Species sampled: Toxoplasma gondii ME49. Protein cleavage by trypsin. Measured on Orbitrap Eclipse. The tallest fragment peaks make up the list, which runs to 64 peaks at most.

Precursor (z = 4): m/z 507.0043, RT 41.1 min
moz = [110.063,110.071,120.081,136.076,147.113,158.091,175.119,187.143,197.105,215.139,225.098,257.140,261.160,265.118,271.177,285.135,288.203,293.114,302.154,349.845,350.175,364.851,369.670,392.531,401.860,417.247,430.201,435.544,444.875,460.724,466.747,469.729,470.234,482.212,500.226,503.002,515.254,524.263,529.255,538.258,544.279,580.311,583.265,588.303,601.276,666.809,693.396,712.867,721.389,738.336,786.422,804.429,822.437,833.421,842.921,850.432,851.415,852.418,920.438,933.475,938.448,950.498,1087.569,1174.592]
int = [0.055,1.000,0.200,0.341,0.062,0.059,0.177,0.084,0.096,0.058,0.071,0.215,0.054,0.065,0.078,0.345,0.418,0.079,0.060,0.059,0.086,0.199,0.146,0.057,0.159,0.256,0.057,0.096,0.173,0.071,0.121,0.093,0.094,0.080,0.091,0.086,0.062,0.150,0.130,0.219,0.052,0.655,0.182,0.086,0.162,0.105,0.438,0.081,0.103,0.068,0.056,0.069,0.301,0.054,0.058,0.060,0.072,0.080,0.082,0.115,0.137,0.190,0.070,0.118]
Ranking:
1. HFGSATHLSHQELYELR (confident, 99%)
Error: +0.8 ppm | Share of listed intensity explained: 81% | Bonds covered: 13 of 16 | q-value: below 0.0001 | Species: Toxoplasma gondii | Observed mass: 2023.988 Da | Stretches of unproven order: H1-F2, G3-A5
Peaks accounted for:
* 110.071 = Imm-H
* 120.081 = Imm-F
* 136.076 = Imm-Y
* 158.091 = y_1-NH3
* 175.119 = y_1
* 197.105 = internal SH-CO
* 225.098 = internal SH
* 257.140 = a_2
* 265.118 = internal YE-CO
* 271.177 = y_2-NH3
* 285.135 = b_2
* 288.203 = y_2
* 293.114 = internal YE
* 369.670 = b_7++
* 401.860 = b_11+++
* 417.247 = y_3
* 444.875 = b_12+++
* 460.724 = b_9-H2O++
* 466.747 = y_7-H2O++
* 469.729 = b_9++
* 470.234 = b_9++ 13C
* 482.212 = b_5-H2O
* 500.226 = b_5
* 529.255 = b_10-H2O++
* 538.258 = b_10++
* 544.279 = y_8++
* 580.311 = y_4
* 583.265 = b_6-H2O
* 601.276 = b_6
* 666.809 = b_12++
* 693.396 = y_5
* 712.867 = y_11++
* 738.336 = b_7
* 804.429 = y_6-H2O
* 822.437 = y_6
* 851.415 = b_8
* 920.438 = b_9-H2O
* 933.475 = y_7-NH3
* 938.448 = b_9
* 950.498 = y_7
* 1174.592 = y_9